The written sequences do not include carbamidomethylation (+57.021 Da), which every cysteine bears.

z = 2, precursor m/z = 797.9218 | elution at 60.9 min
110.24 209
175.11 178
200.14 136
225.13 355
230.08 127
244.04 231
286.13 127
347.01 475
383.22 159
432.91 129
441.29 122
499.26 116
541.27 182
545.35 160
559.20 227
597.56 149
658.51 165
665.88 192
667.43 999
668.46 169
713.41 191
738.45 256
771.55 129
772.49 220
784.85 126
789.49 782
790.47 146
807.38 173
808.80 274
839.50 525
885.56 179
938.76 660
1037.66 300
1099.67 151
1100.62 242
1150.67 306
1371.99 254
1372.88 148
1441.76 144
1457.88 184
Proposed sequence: HSSAITLNPELWAR
Confidence: 99%
Lower-ranked matches: none
Modifications: none
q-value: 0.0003
Precursor neutral mass: 1593.829 Da
Order taken from the database: S3-A4, P9-E10, L11-A13
Annotated peaks:
110.24 209 unknown
175.11 178 y1
200.14 136 unknown
225.13 355 b2
230.08 127 unknown
244.04 231 unknown
286.13 127 unknown
347.01 475 unknown
383.22 159 b4
432.91 129 unknown
441.29 122 unknown
499.26 116 unknown
541.27 182 unknown
545.35 160 y4
559.20 227 unknown
597.56 149 b6
658.51 165 unknown
665.88 192 unknown
667.43 999 unknown
668.46 169 unknown
713.41 191 unknown
738.45 256 unknown
771.55 129 y6
772.49 220 unknown
784.85 126 unknown
789.49 782 unknown
790.47 146 unknown
807.38 173 b8-17
808.80 274 unknown
839.50 525 unknown
885.56 179 y7
938.76 660 unknown
1037.66 300 unknown
1099.67 151 y9
1100.62 242 unknown
1150.67 306 unknown
1371.99 254 unknown
1372.88 148 unknown
1441.76 144 unknown
1457.88 184 y13

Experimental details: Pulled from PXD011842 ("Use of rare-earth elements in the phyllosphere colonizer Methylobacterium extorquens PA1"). Biological source: Methylorubrum extorquens PA1. Sample details: strain: PA1; material: bacterial cells. The protease used was trypsin. The spectra come from Orbitrap Fusion, and fragmentation was by HCD. The fragment scans are low resolution (about ±0.5 m/z).